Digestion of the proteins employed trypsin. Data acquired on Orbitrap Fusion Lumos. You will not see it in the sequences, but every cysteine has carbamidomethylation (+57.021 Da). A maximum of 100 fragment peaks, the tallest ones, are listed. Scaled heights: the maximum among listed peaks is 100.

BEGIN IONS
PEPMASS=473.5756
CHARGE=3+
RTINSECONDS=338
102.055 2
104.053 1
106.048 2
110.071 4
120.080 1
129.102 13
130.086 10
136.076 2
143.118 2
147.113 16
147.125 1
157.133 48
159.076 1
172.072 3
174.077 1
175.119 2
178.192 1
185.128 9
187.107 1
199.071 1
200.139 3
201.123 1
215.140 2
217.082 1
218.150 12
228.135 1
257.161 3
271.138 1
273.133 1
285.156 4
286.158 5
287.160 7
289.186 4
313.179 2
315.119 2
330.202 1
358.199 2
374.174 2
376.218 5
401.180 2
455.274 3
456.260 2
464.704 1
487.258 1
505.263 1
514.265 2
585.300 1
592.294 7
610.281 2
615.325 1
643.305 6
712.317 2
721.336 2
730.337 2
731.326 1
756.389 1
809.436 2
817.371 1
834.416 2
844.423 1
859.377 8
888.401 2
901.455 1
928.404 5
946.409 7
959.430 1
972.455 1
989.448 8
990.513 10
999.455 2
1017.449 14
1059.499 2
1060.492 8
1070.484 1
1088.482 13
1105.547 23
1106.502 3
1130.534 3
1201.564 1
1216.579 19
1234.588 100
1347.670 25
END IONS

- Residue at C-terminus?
  The residue is lysine (K).

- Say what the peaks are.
  y(1) +K: 147.113
y(2) +A: 218.150
y(3) +A: 289.186
y(4) +S: 376.218
y(5) +E: 505.263
y(6) +S: 592.294
y(7) +E: 721.336
y(8) +L: 834.416
y(9) +R: 990.513
y(10) +D: 1105.547
y(11) +E: 1234.588
y(12) +L: 1347.670
b(2) +AL: 185.128
b(5) +EDR: 585.300
b(10): 1130.534
b(11) +A: 1201.564
y(1)-H2O: 129.102
y(1)-NH3: 130.086
y(2)-H2O: 200.139
y(2)-NH3: 201.123
y(11)-H2O: 1216.579
a(2): 157.133
int SA: 159.076
int ES-H2O: 199.071
int ES: 217.082
int EDR: 401.180
Imm-E: 102.055

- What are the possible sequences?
  ALEDRLESESAAK, probability 99%

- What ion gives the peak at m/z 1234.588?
  mz=1234.588; ion=y(11); description=the last 11 residues (EDRLESESAAK), charge 1+